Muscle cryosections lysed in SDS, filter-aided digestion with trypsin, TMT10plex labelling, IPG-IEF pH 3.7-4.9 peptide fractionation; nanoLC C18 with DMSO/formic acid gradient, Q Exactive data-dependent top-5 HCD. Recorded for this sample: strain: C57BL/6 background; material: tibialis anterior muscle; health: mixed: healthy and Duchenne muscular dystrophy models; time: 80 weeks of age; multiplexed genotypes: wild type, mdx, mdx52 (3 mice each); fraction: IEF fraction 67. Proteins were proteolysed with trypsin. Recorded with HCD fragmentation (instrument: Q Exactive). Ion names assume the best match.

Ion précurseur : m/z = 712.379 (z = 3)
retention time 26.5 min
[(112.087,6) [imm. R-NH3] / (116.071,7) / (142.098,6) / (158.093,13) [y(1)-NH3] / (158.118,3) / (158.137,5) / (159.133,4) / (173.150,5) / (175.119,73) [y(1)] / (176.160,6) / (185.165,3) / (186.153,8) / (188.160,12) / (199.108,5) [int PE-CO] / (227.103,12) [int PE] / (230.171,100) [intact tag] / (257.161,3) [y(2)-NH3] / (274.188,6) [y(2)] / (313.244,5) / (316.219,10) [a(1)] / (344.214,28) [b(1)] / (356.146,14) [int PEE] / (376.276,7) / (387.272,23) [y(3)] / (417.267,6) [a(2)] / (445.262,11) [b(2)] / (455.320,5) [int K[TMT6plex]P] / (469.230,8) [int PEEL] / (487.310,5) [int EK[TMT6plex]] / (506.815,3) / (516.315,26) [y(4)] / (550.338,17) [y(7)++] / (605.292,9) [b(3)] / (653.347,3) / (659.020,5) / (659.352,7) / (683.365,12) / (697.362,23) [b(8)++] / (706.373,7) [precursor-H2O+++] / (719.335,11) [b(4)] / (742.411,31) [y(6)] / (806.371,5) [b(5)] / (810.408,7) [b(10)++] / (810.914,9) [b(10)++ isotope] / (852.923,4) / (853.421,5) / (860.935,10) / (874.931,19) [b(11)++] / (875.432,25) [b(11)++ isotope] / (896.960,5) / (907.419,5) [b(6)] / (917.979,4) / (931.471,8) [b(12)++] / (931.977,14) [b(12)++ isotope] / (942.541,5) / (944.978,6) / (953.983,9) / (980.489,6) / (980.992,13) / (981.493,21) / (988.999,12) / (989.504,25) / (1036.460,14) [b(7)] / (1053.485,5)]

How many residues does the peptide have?
It has 14 residues.

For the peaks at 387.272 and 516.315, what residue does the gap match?
The interval measures 129.043 and matches glutamate (E), residue mass 129.043.

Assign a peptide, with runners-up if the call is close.
[TMT6plex]-NTC[Carbamidomethyl]NSTEK[TMT6plex]PEELVR (confident)